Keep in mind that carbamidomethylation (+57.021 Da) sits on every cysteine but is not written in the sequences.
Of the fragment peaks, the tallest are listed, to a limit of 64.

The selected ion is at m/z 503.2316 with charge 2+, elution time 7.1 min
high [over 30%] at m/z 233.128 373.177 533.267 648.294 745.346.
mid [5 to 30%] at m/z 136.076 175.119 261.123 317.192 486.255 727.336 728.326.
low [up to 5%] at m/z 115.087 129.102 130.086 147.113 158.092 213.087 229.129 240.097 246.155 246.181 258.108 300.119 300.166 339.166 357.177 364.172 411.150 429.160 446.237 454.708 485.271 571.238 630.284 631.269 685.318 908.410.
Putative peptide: PYPN[Deamidated]SEAAR [90%]
Formula: C43H64N12O16; Theoretical neutral mass: 1004.4563 Da; Explained intensity: 94%; Cleavages seen: 8 of 8; Protein's organism: Homo sapiens; Measured neutral mass: 1004.449 Da; Stretches of unproven order: none
Peaks accounted for:
| m/z | ion |
|---|---|
| 745.346 | y7 |
| 233.128 | a2 |
| 373.177 | y7^2+ |
| 533.267 | y5 |
| 648.294 | y6 |
| 261.123 | b2 |
| 136.076 | imm Y |
| 727.336 | y7-H2O |
| 175.119 | y1 |
| 317.192 | y3 |
| 728.326 | y7-NH3 |
| 213.087 | int. PN[Deamidated] |
| 454.708 | y8^2+ |
| 908.410 | y8 |
| 631.269 | y6-NH3 |
| 364.172 | y7-H2O^2+ |
| 446.237 | y4 |
| 158.092 | y1-NH3 |
| 630.284 | y6-H2O |
| 300.119 | int. PN[Deamidated]S |
| 300.166 | y3-NH3 |
| 429.160 | int. PN[Deamidated]SE |
| 229.129 | y2-NH3 |
| 571.238 | int. PN[Deamidated]SEAA |
| 246.155 | y2 |

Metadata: Sample origin: Homo sapiens. Sample conditions: method: Q Exactive, LC-MS/MS. Protein cleavage by trypsin. Method used for fragmentation: HCD.